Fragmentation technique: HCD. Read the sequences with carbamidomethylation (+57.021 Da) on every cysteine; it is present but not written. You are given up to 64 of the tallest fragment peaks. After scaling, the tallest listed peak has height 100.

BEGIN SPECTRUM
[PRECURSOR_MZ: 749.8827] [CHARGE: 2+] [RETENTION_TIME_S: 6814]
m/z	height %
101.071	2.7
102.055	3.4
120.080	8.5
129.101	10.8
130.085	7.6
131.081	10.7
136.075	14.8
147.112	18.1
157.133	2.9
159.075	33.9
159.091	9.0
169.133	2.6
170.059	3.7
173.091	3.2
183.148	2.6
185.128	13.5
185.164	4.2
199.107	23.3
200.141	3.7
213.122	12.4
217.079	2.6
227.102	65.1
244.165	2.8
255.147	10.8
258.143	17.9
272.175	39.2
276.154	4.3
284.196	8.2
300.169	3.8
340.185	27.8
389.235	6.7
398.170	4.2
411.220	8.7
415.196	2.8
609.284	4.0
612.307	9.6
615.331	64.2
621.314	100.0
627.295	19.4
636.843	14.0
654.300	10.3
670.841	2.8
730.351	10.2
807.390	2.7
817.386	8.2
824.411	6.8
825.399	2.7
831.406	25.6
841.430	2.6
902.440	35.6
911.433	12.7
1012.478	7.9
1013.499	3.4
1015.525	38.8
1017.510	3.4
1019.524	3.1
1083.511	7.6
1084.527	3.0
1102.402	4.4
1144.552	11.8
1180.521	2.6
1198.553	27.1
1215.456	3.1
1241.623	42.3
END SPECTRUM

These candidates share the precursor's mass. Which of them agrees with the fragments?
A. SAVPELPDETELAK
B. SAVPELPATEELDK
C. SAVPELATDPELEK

Result: C, SAVPELATDPELEK. Count the b and y ions that match: 9 for A, 9 for B and 14 for C.

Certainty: very strong
Ion assignments: 621.314 y11²⁺, 227.102 internal PE, 615.331 y5, 1241.623 y11, 1015.525 y9, 902.440 y8, 159.075 b2, 340.185 internal PEL, 831.406 y7, 199.107 internal PE-CO, 627.295 internal PELATD, 147.112 y1, 258.143 b3, 185.128 internal LA, 1144.552 y10, 129.101 y1-H2O, 131.081 a2, 730.351 y6, 612.307 y11-H2O²⁺, 411.220 internal PELA, 130.085 y1-NH3, 389.235 y3, 276.154 y2, 102.055 Imm-E, 173.091 internal AT, 157.133 internal LA-CO, 670.841 y12²⁺, 217.079 internal TD